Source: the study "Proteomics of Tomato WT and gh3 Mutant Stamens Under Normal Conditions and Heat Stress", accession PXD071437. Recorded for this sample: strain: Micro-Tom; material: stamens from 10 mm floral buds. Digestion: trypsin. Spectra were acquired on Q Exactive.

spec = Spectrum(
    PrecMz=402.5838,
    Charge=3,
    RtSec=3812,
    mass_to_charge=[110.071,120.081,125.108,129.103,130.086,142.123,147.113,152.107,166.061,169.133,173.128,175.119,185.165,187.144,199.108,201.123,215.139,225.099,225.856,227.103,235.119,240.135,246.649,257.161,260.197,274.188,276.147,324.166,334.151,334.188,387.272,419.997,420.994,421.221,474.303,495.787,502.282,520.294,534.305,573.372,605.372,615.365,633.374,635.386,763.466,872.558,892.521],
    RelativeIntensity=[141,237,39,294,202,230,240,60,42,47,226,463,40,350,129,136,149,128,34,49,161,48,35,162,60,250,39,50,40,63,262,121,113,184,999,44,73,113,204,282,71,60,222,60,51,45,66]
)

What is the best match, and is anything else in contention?
VPHSVLVSLVR [almost certain, 99%]

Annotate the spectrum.
y1 (175.119) | y2 (274.188) | y3 (387.272) | y4 (474.303) | y5 (573.372) | y8 (872.558) | b3 (334.188) | b4 (421.221) | b6 (633.374) | y2-NH3 (257.161) | b5-H2O (502.282) | b6-H2O (615.365) | a2 (169.133) | internal SL-CO (173.128) | internal SL (201.123) | internal HS (225.099) | internal PH (235.119) | internal HSV (324.166) | internal PHSVL (534.305) | imm(H) (110.071)

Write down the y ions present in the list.
y1, y2, y3, y4, y5 and y8.

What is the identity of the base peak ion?
m/z 474.303 is labelled y4, which refers to the last 4 residues (SLVR), charge 1+.

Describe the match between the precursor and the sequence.
Theoretical m/z 402.5837; mass error +0.3 ppm.